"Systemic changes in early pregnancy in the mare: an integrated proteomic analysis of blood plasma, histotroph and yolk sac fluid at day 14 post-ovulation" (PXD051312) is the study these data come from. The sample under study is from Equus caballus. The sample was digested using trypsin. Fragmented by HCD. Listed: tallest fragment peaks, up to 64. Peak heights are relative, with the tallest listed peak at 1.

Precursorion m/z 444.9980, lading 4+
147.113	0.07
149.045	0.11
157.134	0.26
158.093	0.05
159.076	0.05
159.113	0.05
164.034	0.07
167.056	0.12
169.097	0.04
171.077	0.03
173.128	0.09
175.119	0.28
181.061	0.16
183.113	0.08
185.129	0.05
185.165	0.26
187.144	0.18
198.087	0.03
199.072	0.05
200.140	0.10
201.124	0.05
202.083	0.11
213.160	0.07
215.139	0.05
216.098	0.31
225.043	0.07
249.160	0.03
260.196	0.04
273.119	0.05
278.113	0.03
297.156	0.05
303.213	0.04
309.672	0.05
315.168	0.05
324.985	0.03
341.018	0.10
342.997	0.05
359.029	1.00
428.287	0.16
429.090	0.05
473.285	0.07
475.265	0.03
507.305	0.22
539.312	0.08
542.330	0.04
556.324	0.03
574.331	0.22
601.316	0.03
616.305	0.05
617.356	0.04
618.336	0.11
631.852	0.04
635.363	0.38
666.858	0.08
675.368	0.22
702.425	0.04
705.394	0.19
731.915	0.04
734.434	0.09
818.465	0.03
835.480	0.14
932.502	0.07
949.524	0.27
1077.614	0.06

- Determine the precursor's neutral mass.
  Taking the proton mass 1.00728 off the m/z and then multiplying by 4 gives 1775.963 Da.

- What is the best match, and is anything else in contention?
  SQVISNAKNTVQGFKR (99%)

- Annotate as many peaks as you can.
  175.119 y1
303.213 y2
507.305 y4
635.363 y5
734.434 y6
835.480 y7
949.524 y8
475.265 y8^2
1077.614 y9
539.312 y9^2
631.852 y11^2
675.368 y12^2
731.915 y13^2
216.098 b2
315.168 b3
158.093 y1-NH3
618.336 y5-NH3
309.672 y5-NH3^2
932.502 y8-NH3
666.858 y12-NH3^2
198.087 b2-H2O
199.072 b2-NH3
297.156 b3-H2O
273.119 internal SNA

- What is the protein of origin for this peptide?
  Heat shock 70 kDa protein 4 (HSPA4, F6YZJ4), residues 54 to 69.

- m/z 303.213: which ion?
  mz=303.213; ion=y2; description=the last 2 residues (KR), charge 1+

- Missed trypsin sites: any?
  2 skipped, after K8 and K15.